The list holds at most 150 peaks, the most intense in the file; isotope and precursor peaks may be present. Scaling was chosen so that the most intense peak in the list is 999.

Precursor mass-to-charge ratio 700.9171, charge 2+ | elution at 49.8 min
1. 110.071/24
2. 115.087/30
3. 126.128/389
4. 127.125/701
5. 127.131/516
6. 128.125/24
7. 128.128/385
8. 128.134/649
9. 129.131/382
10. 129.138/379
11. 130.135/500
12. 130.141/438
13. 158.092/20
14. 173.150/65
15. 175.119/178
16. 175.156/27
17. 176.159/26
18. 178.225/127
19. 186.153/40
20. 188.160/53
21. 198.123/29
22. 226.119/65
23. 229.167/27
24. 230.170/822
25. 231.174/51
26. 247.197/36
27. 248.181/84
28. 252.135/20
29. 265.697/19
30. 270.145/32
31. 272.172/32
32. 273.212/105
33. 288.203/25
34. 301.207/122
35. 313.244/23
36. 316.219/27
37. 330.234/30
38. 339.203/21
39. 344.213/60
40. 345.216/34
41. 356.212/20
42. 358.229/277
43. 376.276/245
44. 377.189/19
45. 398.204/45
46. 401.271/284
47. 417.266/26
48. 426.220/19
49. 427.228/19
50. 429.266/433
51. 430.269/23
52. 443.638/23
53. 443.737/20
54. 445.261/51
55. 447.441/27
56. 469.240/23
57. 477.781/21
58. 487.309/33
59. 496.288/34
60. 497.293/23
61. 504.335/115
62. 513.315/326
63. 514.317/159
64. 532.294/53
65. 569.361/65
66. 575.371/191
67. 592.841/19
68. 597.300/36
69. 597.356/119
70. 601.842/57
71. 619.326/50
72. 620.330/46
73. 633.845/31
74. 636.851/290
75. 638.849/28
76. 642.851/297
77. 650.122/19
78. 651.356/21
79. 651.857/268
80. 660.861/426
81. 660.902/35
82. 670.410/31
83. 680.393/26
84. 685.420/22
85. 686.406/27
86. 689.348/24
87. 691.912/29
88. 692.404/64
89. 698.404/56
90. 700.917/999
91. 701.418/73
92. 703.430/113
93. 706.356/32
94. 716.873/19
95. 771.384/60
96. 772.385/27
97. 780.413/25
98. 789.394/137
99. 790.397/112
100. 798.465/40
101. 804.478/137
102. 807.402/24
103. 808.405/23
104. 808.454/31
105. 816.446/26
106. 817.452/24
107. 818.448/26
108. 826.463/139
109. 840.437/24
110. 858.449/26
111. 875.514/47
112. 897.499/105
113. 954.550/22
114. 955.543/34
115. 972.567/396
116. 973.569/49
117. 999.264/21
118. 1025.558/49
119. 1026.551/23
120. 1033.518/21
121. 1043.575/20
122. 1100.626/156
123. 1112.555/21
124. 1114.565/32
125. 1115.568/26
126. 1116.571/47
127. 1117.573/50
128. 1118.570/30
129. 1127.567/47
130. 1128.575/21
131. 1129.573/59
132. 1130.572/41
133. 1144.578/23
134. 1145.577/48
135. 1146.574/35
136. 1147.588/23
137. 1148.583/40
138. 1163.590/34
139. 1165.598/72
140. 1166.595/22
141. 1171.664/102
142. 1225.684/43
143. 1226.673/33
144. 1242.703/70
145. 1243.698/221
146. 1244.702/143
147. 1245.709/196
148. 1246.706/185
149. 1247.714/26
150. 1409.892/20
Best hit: (+229.16)-AGAPATQAQK(+229.16) - 0.99
Elemental formula: C55[13C]8H107N15[15N]2O18; Calculated mass: 1399.8189 Da; Precursor error: +0.5 ppm; Explained intensity: 64%; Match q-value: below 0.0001; From protein: Treacle protein (Tcof1, O08784); Organism: Mus musculus; Neutral mass: 1399.820 Da
Ions assigned: 126.128 reporter; 127.125 reporter; 127.131 reporter; 128.125 reporter; 128.128 reporter; 128.134 reporter; 129.131 reporter; 129.138 reporter; 130.135 reporter; 130.141 reporter; 226.119 internal GAP; 230.170 tag ion; 231.174 tag ion 13C; 252.135 internal PAT-H2O; 270.145 internal PAT; 273.212 a_1; 301.207 b_1; 330.234 a_2; 358.229 b_2; 376.276 y_1; 398.204 internal PATQ; 401.271 a_3; 429.266 b_3; 430.269 b_3 13C; 469.240 internal PATQA; 477.781 y_7-H2O++; 487.309 y_2-NH3; 504.335 y_2; 569.361 a_5; 575.371 y_3; 597.300 internal PATQAQ; 597.356 b_5; 670.410 a_6; 680.393 b_6-H2O; 685.420 y_4-H2O; 686.406 y_4-NH3; 691.912 p-H2O++; 692.404 p-NH3++; 698.404 b_6; 700.917 p++; 701.418 p++ 13C; 703.430 y_4; 798.465 a_7; 804.478 y_5; 808.454 b_7-H2O; 826.463 b_7; 875.514 y_6; 897.499 b_8; 954.550 y_7-H2O; 955.543 y_7-NH3; 972.567 y_7; 973.569 y_7 13C; 1025.558 b_9; 1100.626 y_9

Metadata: Species: Mus musculus. Proteins were proteolysed with trypsin. Recorded with HCD fragmentation (instrument: Orbitrap Fusion Lumos).